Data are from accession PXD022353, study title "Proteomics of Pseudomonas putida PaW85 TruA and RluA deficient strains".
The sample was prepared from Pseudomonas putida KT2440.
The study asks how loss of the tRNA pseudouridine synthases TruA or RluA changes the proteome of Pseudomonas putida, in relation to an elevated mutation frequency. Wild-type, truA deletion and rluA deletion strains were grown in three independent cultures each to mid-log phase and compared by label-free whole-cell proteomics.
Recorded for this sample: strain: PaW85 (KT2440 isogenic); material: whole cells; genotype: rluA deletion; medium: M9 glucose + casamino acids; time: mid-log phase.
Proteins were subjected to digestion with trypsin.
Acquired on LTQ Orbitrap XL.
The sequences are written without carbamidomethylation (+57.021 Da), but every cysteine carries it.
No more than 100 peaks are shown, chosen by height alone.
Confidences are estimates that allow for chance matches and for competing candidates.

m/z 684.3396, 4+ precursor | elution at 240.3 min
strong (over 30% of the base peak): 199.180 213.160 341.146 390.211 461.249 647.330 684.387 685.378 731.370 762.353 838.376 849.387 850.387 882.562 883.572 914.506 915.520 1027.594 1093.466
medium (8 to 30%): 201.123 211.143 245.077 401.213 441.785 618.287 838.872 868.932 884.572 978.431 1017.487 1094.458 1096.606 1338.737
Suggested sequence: GLTERFPIISIEDGLDESDWAGWK
How sure: very likely
PTMs: none; Calculated monoisotopic mass: 2733.3286 Da; Precursor error: +0.2 ppm; Backbone bonds with an ion: 10 of 23; Protein: Enolase (eno, Q88MF9); Residues: 278-301; Measured neutral mass: 2733.329 Da; Order not shown by the fragments: G1-P7, S10-L15, G22-K24
Peak assignments:
  390.211 y3
  461.249 y4
  647.330 y5
  762.353 y6
  849.387 y7
  978.431 y8
  1093.466 y9
  401.213 b7^2
  914.506 b8
  1027.594 b9
  1096.606 b10-H2O
  1338.737 b12-H2O
  201.123 IS internal
  211.143 PI internal
  245.077 ED internal
  850.387 y7 M+1